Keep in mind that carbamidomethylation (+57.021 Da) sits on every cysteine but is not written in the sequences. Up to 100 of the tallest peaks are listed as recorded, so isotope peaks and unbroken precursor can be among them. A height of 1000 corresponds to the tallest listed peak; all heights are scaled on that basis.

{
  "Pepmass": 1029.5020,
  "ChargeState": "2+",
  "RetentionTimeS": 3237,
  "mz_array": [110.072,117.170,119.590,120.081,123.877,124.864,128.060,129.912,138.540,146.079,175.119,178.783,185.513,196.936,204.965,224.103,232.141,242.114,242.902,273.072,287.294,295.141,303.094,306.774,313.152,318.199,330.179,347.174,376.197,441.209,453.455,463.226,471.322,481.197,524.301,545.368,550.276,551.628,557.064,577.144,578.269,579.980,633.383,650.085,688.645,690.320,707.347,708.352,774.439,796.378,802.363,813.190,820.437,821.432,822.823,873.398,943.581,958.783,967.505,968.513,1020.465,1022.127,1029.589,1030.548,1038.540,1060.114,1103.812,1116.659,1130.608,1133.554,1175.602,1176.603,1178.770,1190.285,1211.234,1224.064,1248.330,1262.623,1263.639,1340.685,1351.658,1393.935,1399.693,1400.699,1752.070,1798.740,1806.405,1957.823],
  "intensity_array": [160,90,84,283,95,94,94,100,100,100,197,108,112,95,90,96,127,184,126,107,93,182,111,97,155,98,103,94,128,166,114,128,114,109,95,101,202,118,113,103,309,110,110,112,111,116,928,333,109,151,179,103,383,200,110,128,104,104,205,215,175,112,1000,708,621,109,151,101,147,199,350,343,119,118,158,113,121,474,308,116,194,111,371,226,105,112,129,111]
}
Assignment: FAPGSAQHSHAFLPFSGGSR (prob. 0.99)
Mass error: +1.3 ppm
Matched intensity: 43%
Backbone bonds with an ion: 10 of 19
Explained peaks: y7 707.347, y10 1038.540, y12 1262.623, y8 820.437, y13 1399.693, y11 1175.602, y11 isotope 1176.603, y7 isotope 708.352, int PGSAQH 578.269, imm(F) 120.081, y13 isotope 1400.699, y9 isotope 968.513, y9 967.505, y1 175.119, b13 1351.658, int PGS 242.114, b10 1020.465, int PGSAQ 441.209, imm(H) 110.072, int APGS 313.152, b8 796.378, y4 376.197, y5 463.226, y7-17 690.320, int PGS-18 224.103

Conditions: The material is from Homo sapiens. Peptides were produced with trypsin as the protease. Fragmented using HCD.